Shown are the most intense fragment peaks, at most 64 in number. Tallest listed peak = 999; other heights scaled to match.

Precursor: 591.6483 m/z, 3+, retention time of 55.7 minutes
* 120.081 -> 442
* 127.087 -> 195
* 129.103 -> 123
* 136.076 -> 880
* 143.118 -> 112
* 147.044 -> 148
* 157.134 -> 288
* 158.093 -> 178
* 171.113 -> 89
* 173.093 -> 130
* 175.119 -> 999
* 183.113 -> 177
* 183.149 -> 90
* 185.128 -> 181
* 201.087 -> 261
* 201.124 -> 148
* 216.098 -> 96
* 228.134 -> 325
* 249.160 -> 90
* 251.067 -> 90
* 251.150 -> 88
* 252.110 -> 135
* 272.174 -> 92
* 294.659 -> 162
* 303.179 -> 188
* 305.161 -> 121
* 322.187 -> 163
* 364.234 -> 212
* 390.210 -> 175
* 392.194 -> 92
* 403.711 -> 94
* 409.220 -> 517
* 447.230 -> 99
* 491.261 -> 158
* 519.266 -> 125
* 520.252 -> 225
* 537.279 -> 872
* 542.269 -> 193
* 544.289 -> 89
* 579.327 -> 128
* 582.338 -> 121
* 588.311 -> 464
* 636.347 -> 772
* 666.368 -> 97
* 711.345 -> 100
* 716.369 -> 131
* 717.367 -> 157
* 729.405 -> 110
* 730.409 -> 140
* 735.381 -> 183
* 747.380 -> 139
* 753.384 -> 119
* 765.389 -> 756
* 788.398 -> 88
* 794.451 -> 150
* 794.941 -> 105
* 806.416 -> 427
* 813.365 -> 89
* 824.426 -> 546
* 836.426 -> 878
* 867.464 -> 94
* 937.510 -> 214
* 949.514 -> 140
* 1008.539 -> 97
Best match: LLHNTSSALAEVQSFR (99%)
Modified residues: none | Molecular formula: C77H125N23O25 | Monoisotopic mass: 1771.9217 Da | Error: +0.8 ppm | Share of listed intensity explained: 67% | Bond coverage: 11 of 15 | From protein: Adenylyl cyclase-associated protein (PTSG_10788, F2UPX5) | Observed mass: 1771.923 Da
Annotated peaks: 175.12 is y1, 322.19 is y2, 409.22 is y3, 537.28 is y4, 636.35 is y5, 765.39 is y6, 836.43 is y7, 949.51 is y8, 364.23 is b3, 579.33 is b5, 753.38 is b7, 824.43 is b8, 937.51 is b9, 1008.54 is b10, 158.09 is y1-NH3, 305.16 is y2-NH3, 392.19 is y3-NH3, 519.27 is y4-H2O, 520.25 is y4-NH3, 747.38 is y6-H2O, 735.38 is b7-H2O, 806.42 is b8-H2O, 403.71 is b8-H2O 2+, 717.37 is b14-H2O 2+, 157.13 is internal AL-CO, 173.09 is internal AE-CO, 185.13 is internal AL, 201.09 is internal AE, 216.10 is internal NT, 228.13 is internal VQ, 251.15 is internal LH, 252.11 is internal HN, 120.08 is Imm-F

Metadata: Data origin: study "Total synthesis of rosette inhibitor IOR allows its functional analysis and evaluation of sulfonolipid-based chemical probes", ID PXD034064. The study examines the function and protein binding partners of the bacterial sulfonolipid IOR-1A, an inhibitor of rosette formation in the choanoflagellate Salpingoeca rosetta. Synthetic photoaffinity IOR probes were applied to live cells or lysates of S. rosetta and of the bacteria Algoriphagus machipongonensis and Echinicola pacifica. After UV crosslinking, probe-bound proteins were enriched and identified by chemical proteomics. The protease here was trypsin.